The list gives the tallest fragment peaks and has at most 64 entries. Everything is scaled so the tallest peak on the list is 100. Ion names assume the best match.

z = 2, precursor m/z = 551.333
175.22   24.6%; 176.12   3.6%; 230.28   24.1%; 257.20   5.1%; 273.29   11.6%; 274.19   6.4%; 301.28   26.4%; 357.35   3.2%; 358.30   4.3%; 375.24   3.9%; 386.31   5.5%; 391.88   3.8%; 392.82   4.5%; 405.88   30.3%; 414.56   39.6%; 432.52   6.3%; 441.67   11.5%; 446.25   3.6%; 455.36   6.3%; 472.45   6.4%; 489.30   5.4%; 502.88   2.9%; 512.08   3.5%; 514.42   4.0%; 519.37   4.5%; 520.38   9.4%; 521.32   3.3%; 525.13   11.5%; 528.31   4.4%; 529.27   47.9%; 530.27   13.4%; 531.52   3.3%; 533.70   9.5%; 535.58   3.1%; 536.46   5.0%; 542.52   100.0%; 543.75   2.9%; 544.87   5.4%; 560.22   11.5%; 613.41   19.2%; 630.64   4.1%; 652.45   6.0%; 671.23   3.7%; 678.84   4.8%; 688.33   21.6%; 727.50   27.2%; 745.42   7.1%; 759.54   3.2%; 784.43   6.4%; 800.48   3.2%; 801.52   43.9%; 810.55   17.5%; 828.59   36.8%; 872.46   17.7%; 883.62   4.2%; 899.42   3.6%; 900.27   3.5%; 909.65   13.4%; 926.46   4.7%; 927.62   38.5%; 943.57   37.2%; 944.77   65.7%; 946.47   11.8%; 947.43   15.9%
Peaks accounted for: 175.22 is y1, 375.24 is y3, 489.30 is y4, 688.33 is y6, 801.52 is y7, 301.28 is b1, 613.41 is b4, 727.50 is b5, 828.59 is b6, 927.62 is b7, 257.20 is y2-NH3, 357.35 is y3-H2O, 358.30 is y3-NH3, 784.43 is y7-NH3, 810.55 is b6-H2O, 909.65 is b7-H2O, 273.29 is a1, 386.31 is a2, 514.42 is a3, 542.52 is parent-H2O 2+
Top hit: (tmt)-ALQANTVR
Confidence in the match: 99%
Alternatives: none
Modifications: a TMT 6/10/11-plex tag on the N-terminus; Formula: C44[13C]4H85N14[15N]O14; Theoretical neutral mass: 1100.6505 Da; Matched intensity: 46%; Cleavages seen: 6 of 7; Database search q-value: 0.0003; Protein match: Dedicator of cytokinesis protein 7 (PAPYR_8543, A0ABQ8UAH6); Protein positions: 343-350; Species: Paratrimastix pyriformis; Order not shown by the fragments: Q3-A4

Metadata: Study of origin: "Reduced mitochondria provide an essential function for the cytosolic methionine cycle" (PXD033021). Origin (species): Paratrimastix pyriformis. Sample conditions: material: cells; tmt channels: differential centrifugation subcellular fractions (LOPIT). Enzyme used for proteolysis: trypsin. Data were collected with CID fragmentation on Orbitrap Fusion. Fragment m/z values are accurate only to about 0.5.